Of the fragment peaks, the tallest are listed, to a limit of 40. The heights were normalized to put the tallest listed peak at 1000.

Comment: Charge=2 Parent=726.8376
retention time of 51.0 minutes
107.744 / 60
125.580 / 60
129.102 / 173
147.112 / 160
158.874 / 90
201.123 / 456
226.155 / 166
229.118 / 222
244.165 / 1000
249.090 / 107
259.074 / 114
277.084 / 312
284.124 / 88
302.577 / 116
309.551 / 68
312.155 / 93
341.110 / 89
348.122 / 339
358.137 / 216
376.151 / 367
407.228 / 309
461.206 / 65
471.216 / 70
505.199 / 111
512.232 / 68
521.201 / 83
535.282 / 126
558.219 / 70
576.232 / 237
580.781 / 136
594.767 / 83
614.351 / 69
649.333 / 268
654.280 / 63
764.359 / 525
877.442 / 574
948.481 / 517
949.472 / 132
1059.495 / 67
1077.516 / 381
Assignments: 129.102: y1-18 | 147.112: y1 | 201.123: a2 | 226.155: y2-18 | 229.118: b2 | 244.165: y2 | 249.090: int. M(ox)E-28 | 259.074: int. M(ox)E-18 | 277.084: int. M(ox)E | 312.155: b3-64 | 348.122: int. M(ox)EA | 358.137: b3-18 | 376.151: b3 | 407.228: y3 | 461.206: int. LM(ox)EA | 505.199: b4 | 512.232: b5-64 | 535.282: y5 | 558.219: b5-18 | 576.232: b5 | 649.333: y6 | 764.359: y7 | 877.442: y8 | 948.481: y9 | 1059.495: y10-18 | 1077.516: y10
Proposed peptide: DLM(ox)EAIDNGAYPK
Assignment confidence: 0.99
Calculated monoisotopic mass: 1451.6602 Da
Matched intensity: 85%
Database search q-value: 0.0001
Source protein: Catalase (ASPBRDRAFT_130627, A0A1L9UD77)
Organism: Aspergillus brasiliensis
Observed mass: 1451.661 Da
Order not fixed by the main ion series: D1-L2, G9-A10

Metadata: The specimen is from Aspergillus brasiliensis CBS 101740. Sample details: strain: CBS 101740; material: conidia; treatment: untreated control; dose: 0 J/cm2. The proteins had been digested by trypsin. The experiment used Q Exactive HF as its mass spectrometer.